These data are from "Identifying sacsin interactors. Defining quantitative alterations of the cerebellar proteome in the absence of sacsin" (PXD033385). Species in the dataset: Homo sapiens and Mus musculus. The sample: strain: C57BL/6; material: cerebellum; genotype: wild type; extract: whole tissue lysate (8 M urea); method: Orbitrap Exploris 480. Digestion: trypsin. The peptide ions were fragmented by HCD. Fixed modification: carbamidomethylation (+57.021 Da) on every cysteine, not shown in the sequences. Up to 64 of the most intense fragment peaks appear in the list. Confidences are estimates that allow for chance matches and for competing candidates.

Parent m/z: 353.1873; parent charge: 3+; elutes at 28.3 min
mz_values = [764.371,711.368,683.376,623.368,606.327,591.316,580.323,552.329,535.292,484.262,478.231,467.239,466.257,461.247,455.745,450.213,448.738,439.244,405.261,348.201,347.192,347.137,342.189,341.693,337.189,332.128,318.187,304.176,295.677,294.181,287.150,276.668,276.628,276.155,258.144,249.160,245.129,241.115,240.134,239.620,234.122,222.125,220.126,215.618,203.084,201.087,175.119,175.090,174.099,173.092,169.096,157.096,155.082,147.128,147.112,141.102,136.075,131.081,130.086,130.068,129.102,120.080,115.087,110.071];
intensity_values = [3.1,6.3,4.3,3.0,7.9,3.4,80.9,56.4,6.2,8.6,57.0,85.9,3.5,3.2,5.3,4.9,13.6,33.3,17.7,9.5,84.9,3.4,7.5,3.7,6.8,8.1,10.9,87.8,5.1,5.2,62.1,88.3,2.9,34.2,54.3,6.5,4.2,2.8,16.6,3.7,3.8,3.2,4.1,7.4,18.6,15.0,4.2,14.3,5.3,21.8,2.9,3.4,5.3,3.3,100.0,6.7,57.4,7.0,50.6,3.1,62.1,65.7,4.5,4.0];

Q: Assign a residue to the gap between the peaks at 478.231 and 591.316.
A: The two peaks differ by 113.085; this matches leucine or isoleucine (L/I), residue mass 113.084.

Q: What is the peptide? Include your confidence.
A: FRYLMAEK (0.99)

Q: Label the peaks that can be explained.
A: 120.080: imm. F, 129.102: y1-H2O, 130.068: y2-NH3 2+, 130.086: y1-NH3, 136.075: imm. Y, 147.112: y1, 173.092: int(AE-CO), 174.099: y3 2+, 175.090: int(MA-CO), 201.087: int(AE), 203.084: int(MA), 234.122: b3 2+, 239.620: y4 2+, 245.129: int(LM), 258.144: y2-H2O, 276.155: y2, 287.150: b2-NH3, 304.176: b2, 332.128: int(MAE), 347.192: y3, 439.244: a3, 450.213: b3-NH3, 455.745: y7 2+, 467.239: b3, 478.231: y4, 552.329: a4, 580.323: b4, 591.316: y5, 711.368: b5

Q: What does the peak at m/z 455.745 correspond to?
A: Ion y7 2+ is the peak at m/z 455.745: the last 7 residues (RYLMAEK), charge 2+.

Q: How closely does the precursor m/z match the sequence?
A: theoretical_mz=353.1882; error=-2.4 ppm.

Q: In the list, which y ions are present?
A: y1, y2, y3, y4, y5 and y7.